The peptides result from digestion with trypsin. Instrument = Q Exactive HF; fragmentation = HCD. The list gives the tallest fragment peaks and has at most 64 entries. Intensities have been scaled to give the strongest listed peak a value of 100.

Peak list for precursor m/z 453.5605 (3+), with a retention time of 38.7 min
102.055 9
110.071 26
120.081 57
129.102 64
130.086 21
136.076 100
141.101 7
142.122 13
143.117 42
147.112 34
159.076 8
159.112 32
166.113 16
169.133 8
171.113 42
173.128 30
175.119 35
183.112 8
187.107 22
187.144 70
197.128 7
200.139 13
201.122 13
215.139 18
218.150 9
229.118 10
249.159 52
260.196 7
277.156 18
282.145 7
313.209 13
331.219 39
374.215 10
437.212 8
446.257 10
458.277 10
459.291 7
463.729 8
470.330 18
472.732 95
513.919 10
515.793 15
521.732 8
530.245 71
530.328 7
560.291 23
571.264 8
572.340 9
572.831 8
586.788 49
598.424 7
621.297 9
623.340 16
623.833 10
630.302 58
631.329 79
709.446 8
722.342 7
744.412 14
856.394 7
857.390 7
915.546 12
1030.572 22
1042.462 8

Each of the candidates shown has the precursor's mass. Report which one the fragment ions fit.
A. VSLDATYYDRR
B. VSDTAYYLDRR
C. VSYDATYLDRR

VSLDATYYDRR, candidate A. Matched b and y fragment ions: 9 for A, 6 for B and 6 for C.

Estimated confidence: 99%
Annotated peaks:
  136.076 Imm-Y
  159.112 a(2)
  166.113 y(2)(2+)
  175.119 y(1)
  187.107 b(2)
  313.209 y(2)-H2O
  331.219 y(2)
  437.212 y(6)(2+)
  463.729 y(7)-H2O(2+)
  472.732 y(7)(2+)
  521.732 y(8)-NH3(2+)
  530.245 y(8)(2+)
  586.788 y(9)(2+)
  621.297 y(10)-H2O(2+)
  630.302 y(10)(2+)
  856.394 y(6)-NH3
  857.390 y(6)-NH3 M+1
  1042.462 y(8)-NH3